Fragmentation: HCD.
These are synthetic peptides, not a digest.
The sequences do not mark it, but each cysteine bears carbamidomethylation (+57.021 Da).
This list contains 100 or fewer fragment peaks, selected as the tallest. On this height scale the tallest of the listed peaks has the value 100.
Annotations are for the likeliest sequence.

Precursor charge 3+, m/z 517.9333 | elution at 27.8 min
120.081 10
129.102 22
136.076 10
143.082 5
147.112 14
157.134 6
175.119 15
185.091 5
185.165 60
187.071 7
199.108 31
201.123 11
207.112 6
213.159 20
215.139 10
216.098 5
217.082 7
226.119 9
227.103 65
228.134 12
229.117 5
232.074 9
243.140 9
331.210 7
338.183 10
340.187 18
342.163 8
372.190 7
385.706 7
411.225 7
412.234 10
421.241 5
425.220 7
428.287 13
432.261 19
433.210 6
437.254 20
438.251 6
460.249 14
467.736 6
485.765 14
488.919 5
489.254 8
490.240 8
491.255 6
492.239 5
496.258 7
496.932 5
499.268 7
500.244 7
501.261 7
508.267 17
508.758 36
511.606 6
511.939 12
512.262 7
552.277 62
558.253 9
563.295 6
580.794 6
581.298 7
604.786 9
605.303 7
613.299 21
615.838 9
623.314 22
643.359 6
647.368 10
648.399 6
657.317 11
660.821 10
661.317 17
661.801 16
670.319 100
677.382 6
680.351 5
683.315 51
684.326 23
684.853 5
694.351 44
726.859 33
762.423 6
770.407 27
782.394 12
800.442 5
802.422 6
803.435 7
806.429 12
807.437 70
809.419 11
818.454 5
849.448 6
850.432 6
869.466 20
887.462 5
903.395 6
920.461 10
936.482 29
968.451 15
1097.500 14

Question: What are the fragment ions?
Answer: y1 175.119, y2 338.183, y3 437.254, y4 552.277, y5 683.315, y5^2+ 342.163, y6 782.394, y8 968.451, y9 1097.500, y10^2+ 613.299, y11^2+ 670.319, y12^2+ 726.859, b2 213.159, b7 770.407, b7^2+ 385.706, b8 869.466, y10-NH3^2+ 604.786, y11-H2O^2+ 661.317, y11-NH3^2+ 661.801, b9-NH3^2+ 492.239, a2 185.165, precursor-NH3^3+ 512.262, internal NKE 372.190, immonium Y 136.076

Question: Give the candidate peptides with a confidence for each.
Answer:
1) VINKEGEVMDVYR (confidence 0.99)

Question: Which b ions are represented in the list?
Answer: b2, b7 and b8.

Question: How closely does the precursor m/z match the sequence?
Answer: By calculation the m/z is 517.9327, which means an error of +1.2 ppm.

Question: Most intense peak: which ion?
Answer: m/z 670.319 represents y11^2+, namely the last 11 residues (NKEGEVMDVYR), charge 2+.